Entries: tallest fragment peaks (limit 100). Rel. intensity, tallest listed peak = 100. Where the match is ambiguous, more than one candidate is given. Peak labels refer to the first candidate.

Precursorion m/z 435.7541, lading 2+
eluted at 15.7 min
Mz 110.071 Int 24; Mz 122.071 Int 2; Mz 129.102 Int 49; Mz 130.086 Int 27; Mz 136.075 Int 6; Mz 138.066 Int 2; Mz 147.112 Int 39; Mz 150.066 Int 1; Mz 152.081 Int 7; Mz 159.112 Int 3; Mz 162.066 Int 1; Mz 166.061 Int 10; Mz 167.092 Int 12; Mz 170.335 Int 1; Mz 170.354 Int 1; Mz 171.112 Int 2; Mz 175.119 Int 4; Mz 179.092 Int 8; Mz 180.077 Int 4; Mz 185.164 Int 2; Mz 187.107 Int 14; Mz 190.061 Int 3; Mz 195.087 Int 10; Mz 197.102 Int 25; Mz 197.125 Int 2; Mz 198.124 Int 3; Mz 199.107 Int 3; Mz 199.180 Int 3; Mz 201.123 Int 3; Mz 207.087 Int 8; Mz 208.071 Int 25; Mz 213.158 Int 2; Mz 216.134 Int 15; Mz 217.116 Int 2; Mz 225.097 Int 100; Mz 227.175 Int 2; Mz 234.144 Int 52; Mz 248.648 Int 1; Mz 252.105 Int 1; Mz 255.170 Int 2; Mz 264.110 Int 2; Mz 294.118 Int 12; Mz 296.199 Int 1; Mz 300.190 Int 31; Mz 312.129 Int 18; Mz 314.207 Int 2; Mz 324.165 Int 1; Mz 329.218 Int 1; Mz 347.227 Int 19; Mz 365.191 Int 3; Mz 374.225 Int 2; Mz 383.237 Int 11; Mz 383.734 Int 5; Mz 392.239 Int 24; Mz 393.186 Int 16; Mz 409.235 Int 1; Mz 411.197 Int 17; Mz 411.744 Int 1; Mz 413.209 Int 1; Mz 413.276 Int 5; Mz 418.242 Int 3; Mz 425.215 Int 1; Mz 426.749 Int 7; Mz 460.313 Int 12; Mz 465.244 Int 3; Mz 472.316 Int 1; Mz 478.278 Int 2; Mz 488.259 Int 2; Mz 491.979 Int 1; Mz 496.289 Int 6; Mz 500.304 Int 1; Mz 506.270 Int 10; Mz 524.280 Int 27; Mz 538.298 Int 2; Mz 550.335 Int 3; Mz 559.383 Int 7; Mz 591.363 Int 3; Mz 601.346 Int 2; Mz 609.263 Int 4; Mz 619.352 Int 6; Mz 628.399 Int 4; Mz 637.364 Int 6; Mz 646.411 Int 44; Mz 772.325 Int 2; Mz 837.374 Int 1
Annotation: 147.112 y1 +K; 234.144 y2 +S; 347.227 y3 +L; 460.313 y4 +L; 559.383 y5 +V; 646.411 y6 +S; 392.239 y7^2 +H; 225.097 b2 +SH; 312.129 b3 +S; 411.197 b4 +V; 524.280 b5 +L; 637.364 b6 +L; 129.102 y1-H2O; 130.086 y1-NH3; 216.134 y2-H2O; 217.116 y2-NH3; 329.218 y3-H2O; 628.399 y6-H2O; 383.237 y7-H2O^2; 207.087 b2-H2O; 294.118 b3-H2O; 393.186 b4-H2O; 506.270 b5-H2O; 619.352 b6-H2O; 197.102 a2; 496.289 a5; 426.749 precursor-H2O^2; 159.112 internal SV-CO; 185.164 internal VL-CO; 187.107 internal SV; 199.180 internal LL-CO; 201.123 internal LS; 213.158 internal VL; 227.175 internal LL; 300.190 internal SVL; 314.207 internal LLS; 324.165 internal HSV; 413.276 internal SVLL; 110.071 immonium H
Best hit: SHSVLLSK
Confidence: almost certain, 99%
Precursor mass error: -3.9 ppm; Order not shown by the fragments: none

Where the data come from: Protease for the digest: trypsin. The spectra come from Orbitrap Exploris 480, and fragmentation was by HCD.